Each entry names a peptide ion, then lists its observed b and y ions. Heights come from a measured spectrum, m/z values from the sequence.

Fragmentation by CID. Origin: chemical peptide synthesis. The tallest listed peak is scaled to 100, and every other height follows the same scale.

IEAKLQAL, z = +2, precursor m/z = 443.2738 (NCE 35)
132.102(2) = y1
203.139(8) = y2
243.134(47) = b2
314.171(5) = b3
322.211(2) = y6^2
331.198(1) = y3
377.727(22) = b7^2
386.732(5) = y7^2
555.350(2) = b5
572.377(6) = y5
643.414(100) = y6
683.409(14) = b6
754.446(16) = b7
772.456(15) = y7

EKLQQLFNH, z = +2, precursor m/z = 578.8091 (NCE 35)
258.145(6) = b2
270.120(24) = y2
314.177(6) = b5^2
371.229(35) = b3
417.188(65) = y3
450.240(6) = y7^2
499.287(24) = b4
501.274(47) = b8^2
514.288(47) = y8^2
530.272(100) = y4
627.346(12) = b5
658.331(47) = y5
740.430(24) = b6
786.389(53) = y6
887.499(24) = b7
899.473(94) = y7
1001.541(47) = b8

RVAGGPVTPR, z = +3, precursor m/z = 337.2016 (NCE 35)
128.592(1) = b2^2
175.119(2) = y1
187.113(7) = y3^2
221.132(3) = b5^2
269.658(49) = b6^2
272.172(15) = y2
285.174(39) = y5^2
313.685(4) = y6^2
319.193(55) = b7^2
327.214(6) = b3
342.195(3) = y7^2
369.716(22) = b8^2
373.219(100) = y3
384.235(5) = b4
418.243(2) = b9^2
441.257(71) = b5
472.288(27) = y4
569.341(2) = y5
637.378(5) = b7

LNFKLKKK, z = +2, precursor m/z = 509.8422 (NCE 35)
147.113(12) = y1
228.134(50) = b2
275.208(19) = y2
375.203(25) = b3
396.279(31) = y6^2
403.303(19) = y3
436.789(94) = b7^2
453.300(62) = y7^2
503.298(19) = b4
516.387(19) = y4
616.382(50) = b5
644.482(31) = y5
744.477(50) = b6
791.550(69) = y6
872.572(100) = b7

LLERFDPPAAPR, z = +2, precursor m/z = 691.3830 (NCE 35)
513.778(2) = y9^2
608.352(96) = y6
659.388(2) = b5
774.414(100) = b6
1110.594(1) = b10

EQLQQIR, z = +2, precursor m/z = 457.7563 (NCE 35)
175.119(62) = y1
258.108(7) = b2
272.664(3) = y4^2
288.203(56) = y2
329.206(31) = y5^2
371.193(7) = b3
393.235(3) = y6^2
416.262(100) = y3
499.251(4) = b4
544.320(61) = y4
627.310(3) = b5
657.404(33) = y5
740.394(6) = b6

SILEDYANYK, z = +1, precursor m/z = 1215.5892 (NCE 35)
424.219(24) = y3
443.250(4) = b4
495.256(35) = y4
558.277(7) = b5
658.320(100) = y5
721.340(11) = b6
773.346(45) = y6
792.377(15) = b7
902.389(22) = y7
906.420(12) = b8
1015.473(37) = y8
1069.484(53) = b9
1128.557(2) = y9

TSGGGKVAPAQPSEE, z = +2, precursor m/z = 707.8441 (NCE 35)
277.103(2) = y2
364.135(2) = y3
461.188(71) = y4
488.246(2) = b6
526.280(1) = b12^2
569.796(2) = b13^2
585.293(1) = y12^2
587.315(6) = b7
589.246(4) = y5
613.804(5) = y13^2
634.318(12) = b14^2
657.320(2) = y14^2
658.352(47) = b8
660.284(2) = y6
755.405(1) = b9
757.336(51) = y7
826.442(7) = b10
828.373(8) = y8
927.442(2) = y9
954.500(100) = b11
1138.585(3) = b13